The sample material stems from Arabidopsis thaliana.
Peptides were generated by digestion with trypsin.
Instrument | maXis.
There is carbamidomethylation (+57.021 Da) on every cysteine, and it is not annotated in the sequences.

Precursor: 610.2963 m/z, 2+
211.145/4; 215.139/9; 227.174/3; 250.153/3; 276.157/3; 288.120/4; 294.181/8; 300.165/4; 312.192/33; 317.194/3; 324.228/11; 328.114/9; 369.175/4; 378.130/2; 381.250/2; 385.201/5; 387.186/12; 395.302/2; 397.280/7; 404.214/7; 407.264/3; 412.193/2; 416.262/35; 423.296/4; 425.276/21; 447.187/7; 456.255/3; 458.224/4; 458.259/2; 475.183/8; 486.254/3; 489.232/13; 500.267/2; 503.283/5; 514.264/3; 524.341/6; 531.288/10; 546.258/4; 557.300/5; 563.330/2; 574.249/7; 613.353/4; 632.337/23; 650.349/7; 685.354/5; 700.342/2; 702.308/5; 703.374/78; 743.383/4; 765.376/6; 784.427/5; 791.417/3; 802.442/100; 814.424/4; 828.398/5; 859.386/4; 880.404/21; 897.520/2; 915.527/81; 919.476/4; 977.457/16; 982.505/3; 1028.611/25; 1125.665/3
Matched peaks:
276.157 y2
404.214 y3
503.283 y4
650.349 y5
765.376 y6
880.404 y7
977.457 y8
489.232 y8++
387.186 y3-NH3
486.254 y4-NH3
632.337 y5-H2O
215.139 a2
312.192 a3
328.114 internal-PDD
378.130 internal-DDF
475.183 internal-PDDF
574.249 internal-PDDFV
702.308 internal-PDDFVQ
Proposed peptide: EIPDDFVQEK
Reliability: 99%
Precursor mass error: +1.0 ppm
Backbone bonds with an ion: 7 of 9
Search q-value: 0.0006